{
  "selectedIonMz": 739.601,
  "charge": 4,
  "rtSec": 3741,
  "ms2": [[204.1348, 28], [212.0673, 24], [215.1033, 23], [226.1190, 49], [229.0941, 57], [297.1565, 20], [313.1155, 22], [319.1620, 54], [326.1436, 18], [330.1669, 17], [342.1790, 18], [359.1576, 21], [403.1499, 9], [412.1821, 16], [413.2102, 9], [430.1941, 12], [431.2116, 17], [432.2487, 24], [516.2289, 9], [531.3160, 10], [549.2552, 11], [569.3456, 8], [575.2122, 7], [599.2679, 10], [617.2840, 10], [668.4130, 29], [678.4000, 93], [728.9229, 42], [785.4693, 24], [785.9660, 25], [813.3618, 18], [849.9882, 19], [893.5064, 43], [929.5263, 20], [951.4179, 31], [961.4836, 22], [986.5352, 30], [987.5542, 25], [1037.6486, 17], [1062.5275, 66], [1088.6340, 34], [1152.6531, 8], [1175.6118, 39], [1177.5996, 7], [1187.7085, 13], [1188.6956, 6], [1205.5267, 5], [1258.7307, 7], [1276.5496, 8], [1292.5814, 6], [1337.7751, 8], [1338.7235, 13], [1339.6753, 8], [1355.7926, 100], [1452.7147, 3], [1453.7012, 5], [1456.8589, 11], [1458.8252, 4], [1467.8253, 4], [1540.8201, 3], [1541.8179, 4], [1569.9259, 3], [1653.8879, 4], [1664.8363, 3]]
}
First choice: NNIAVVEHDNGEPNNYLTYNDFFKK, 90%
PTMs: none
Matched intensity: 19%
Protein match: Acyl-CoA synthetase (PF3D7_0731600, Q8I6Z1)
Protein positions: 77-101
Residues the ladder does not order: V5-E12, P13-N14, N15-Y16, Y19-D21, F22-K25
Ion assignments: 1062.5275 (y8) | 229.0941 (b2) | 1175.6118 (y9) | 212.0673 (b2-NH3) | 961.4836 (y7) | 342.1790 (b3) | 413.2102 (b4) | 569.3456 (y4) | 1292.5814 (b12) | 1452.7147 (y11)

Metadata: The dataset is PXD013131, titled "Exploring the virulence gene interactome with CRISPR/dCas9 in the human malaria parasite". The specimen is from Plasmodium falciparum 3D7. The sample: strain: 3D7. Proteolysis was carried out with trypsin. Instrument: Q Exactive HF-X, HCD.